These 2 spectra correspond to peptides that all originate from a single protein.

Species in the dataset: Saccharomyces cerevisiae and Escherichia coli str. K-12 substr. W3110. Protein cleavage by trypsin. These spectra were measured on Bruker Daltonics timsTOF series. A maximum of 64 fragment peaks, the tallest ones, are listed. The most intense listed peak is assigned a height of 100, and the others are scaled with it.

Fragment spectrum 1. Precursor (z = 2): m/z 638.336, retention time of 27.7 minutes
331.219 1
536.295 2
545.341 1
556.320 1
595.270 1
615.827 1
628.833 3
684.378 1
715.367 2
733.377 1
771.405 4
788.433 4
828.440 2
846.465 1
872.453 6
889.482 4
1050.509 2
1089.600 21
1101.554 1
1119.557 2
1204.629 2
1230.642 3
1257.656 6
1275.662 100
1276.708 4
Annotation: y2 = 331.219 | y9-H2O++ = 536.295 | y4-NH3 = 556.320 | y5-NH3 = 684.378 | y6-NH3 = 771.405 | y6 = 788.433 | y7-NH3 = 872.453 | y7 = 889.482 | y9 = 1089.600 | b10 = 1101.554 | y10 = 1204.629 | prec = 1275.662
Assignment: ADSITSQLERR
Certainty: 99%
Other possibilities: n/a

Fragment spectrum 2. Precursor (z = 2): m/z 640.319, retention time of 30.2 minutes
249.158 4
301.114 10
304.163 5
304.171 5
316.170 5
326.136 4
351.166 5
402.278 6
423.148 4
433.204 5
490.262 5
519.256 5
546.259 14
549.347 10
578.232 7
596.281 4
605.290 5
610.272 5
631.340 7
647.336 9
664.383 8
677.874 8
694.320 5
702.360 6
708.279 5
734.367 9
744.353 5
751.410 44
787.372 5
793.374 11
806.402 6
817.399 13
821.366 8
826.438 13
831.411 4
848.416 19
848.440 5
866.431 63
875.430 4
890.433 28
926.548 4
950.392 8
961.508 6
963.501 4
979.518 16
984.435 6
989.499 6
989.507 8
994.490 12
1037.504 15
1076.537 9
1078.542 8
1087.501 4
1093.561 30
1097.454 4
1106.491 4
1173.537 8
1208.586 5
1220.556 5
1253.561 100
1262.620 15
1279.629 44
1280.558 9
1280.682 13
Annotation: b3 = 301.114 | y3 = 402.278 | y8++ = 490.262 | y4 = 549.347 | y10-NH3++ = 596.281 | y5 = 664.383 | y6 = 751.410 | y7-H2O = 848.416 | y7 = 866.431 | y8-H2O = 961.508 | y8 = 979.518 | y9-NH3 = 1076.537 | b10-H2O = 1087.501 | y9 = 1093.561 | y10 = 1208.586 | prec = 1279.629
Assignment: ADNLDSDFKVR
Certainty: 99%
Other possibilities: n/a

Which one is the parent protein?
Small ribosomal subunit protein uS3 (rpsC, P0A7V5, Escherichia coli).

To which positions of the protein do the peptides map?
ADNLDSDFKVR (30-40), ADSITSQLERR (117-127).

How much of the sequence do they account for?
Residue count: 22 covered of 233 total (9%).